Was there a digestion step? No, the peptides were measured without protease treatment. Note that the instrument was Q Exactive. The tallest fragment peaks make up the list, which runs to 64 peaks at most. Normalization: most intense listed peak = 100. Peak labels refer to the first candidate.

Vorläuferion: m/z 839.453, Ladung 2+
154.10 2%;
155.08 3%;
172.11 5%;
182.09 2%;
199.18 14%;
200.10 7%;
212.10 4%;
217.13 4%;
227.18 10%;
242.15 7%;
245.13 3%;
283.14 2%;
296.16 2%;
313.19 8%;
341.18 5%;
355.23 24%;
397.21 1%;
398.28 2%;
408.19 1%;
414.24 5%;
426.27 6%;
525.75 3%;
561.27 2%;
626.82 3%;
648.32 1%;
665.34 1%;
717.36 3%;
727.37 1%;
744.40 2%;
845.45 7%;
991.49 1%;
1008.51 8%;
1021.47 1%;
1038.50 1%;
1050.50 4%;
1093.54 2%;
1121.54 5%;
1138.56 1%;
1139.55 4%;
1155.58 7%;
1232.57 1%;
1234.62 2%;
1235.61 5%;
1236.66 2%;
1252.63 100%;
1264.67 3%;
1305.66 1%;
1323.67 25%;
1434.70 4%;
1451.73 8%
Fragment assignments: 172.11 -> internal-QA-CO, 199.18 -> a2+, 200.10 -> internal-QA, 212.10 -> internal-PN, 217.13 -> internal-PF-CO, 227.18 -> b2+, 242.15 -> internal-LQ, 245.13 -> internal-PF, 283.14 -> internal-PNA, 313.19 -> internal-LQA, 355.23 -> b3+, 397.21 -> y4-NH3+, 398.28 -> a4+, 408.19 -> internal-PFY, 414.24 -> y4+, 426.27 -> b4+, 626.82 -> y11++, 665.34 -> internal-PFYTR, 717.36 -> y13-H2O++, 727.37 -> y7-NH3+, 744.40 -> y7+, 845.45 -> y8+, 991.49 -> y9-NH3+, 1008.51 -> y9+, 1138.56 -> y10-NH3+, 1155.58 -> y10+, 1234.62 -> y11-H2O+, 1235.61 -> y11-NH3+, 1252.63 -> y11+, 1264.67 -> b11+, 1305.66 -> y12-H2O+, 1323.67 -> y12+, 1434.70 -> y13-NH3+, 1451.73 -> y13+
Top hit: ILQAPFYTRSSPNAL
Probability correct: 0.99
Modified residues: none | Formula: C77H120N20O22 | Matched intensity: 87% | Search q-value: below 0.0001 | Neutral mass: 1676.891 Da